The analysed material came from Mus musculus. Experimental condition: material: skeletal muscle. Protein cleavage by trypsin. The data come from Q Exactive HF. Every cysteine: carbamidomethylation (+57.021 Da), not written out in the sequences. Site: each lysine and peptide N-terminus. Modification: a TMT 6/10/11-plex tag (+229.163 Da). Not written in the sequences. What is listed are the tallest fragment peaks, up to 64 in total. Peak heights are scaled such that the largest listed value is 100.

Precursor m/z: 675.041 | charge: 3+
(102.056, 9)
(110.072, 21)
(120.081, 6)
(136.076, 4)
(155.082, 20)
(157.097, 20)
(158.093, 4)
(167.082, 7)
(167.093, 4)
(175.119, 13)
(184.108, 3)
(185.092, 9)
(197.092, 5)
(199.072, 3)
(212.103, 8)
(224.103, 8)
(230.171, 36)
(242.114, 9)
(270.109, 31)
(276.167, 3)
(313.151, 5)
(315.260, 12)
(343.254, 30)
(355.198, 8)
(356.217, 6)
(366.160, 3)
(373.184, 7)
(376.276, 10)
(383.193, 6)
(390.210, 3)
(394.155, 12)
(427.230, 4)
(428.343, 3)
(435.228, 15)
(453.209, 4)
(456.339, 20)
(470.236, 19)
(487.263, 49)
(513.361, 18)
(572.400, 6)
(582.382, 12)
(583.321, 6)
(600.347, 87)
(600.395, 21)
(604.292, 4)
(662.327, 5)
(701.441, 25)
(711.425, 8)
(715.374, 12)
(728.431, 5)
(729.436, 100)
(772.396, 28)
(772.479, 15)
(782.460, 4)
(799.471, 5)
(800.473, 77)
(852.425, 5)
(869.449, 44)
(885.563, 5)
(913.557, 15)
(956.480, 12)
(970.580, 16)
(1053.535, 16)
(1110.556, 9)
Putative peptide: LLGSEALGPSPGDLPNTR (very strong, 99%)
Modifications: only the fixed ones; Chemical formula: C85[13C]4H148N23[15N]O29; Matched intensity: 90%; Organism: Mus musculus; Neutral mass: 2022.101 Da; Residues the ladder does not order: none
Assignments: b5 at 729.436, y5 at 600.347, b6 at 800.473, y4 at 487.263, y8 at 869.449, cleaved tag at 230.171, int PGD at 270.109, b1 at 343.254, y7 at 772.396, a5 at 701.441, b4 at 600.395, int GP at 155.082, int PS-CO at 157.097, b2 at 456.339, y4-NH3 at 470.236, b3 at 513.361, b8 at 970.580, y10 at 1053.535, a6 at 772.479, y8++ at 435.228, b7 at 913.557, y1 at 175.119, y6 at 715.374, a1 at 315.260, y9 at 956.480, b4-H2O at 582.382, int PS at 185.092, immonium E at 102.056, y11 at 1110.556, int GPS at 242.114, int PN at 212.103, int LGPS at 355.198, int GPS-H2O at 224.103, b5-H2O at 711.425, int PS-H2O at 167.082, y3-NH3 at 373.184, int PGDL at 383.193, y5-NH3 at 583.321, a4 at 572.400, a7 at 885.563, int PNT at 313.151, y8-NH3 at 852.425, b6-H2O at 782.460, y1-NH3 at 158.093, y3 at 390.210, a2 at 428.343, y2 at 276.167, int PN-CO at 184.108